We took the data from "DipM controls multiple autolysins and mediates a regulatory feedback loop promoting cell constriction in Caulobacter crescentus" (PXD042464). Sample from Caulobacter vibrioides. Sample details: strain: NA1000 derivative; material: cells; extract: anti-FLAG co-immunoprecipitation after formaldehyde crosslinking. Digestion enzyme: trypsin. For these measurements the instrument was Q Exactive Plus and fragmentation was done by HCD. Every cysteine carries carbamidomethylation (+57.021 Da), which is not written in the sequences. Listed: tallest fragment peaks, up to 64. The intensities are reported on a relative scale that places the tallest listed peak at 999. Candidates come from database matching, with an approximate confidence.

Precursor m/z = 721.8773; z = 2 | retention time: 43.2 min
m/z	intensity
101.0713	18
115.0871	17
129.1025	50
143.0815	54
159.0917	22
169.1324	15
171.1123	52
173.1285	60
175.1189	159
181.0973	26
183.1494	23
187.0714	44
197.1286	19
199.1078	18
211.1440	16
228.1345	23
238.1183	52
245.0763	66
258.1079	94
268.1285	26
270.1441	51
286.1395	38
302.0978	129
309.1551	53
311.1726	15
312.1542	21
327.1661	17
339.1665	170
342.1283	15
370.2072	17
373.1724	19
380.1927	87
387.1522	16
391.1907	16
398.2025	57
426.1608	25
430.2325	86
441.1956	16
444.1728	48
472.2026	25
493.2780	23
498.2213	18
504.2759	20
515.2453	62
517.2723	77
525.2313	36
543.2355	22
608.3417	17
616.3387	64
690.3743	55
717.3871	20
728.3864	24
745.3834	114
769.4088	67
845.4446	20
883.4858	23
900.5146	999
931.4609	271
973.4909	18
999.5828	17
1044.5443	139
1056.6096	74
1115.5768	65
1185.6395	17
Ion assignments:
| m/z | ion |
|---|---|
| 175.1189 | y1 |
| 391.1907 | y3 |
| 504.2759 | y4 |
| 690.3743 | y6 |
| 900.5146 | y8 |
| 999.5828 | y9 |
| 1056.6096 | y10 |
| 1185.6395 | y11 |
| 143.0815 | b2 |
| 258.1079 | b3 |
| 387.1522 | b4 |
| 444.1728 | b5 |
| 543.2355 | b6 |
| 883.4858 | y8-NH3 |
| 426.1608 | b5-H2O |
| 525.2313 | b6-H2O |
| 115.0871 | a2 |
| 515.2453 | a6 |
| 169.1324 | internal-VP-CO |
| 183.1494 | internal-PI-CO |
| 187.0714 | internal-AD |
| 197.1286 | internal-VP |
| 211.1440 | internal-PI |
| 245.0763 | internal-DE |
| 268.1285 | internal-EGV-H2O |
| 286.1395 | internal-EGV |
| 302.0978 | internal-DEG |
Top hit: AADEGVPISVITDR (0.99)
Modifications: none | Molecular formula: C61H103N17O23 | Mass error: -0.8 ppm | Explained intensity: 53% | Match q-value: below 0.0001 | Protein: Cysteine--tRNA ligase (cysS, B8GZS3) | Organism: Caulobacter vibrioides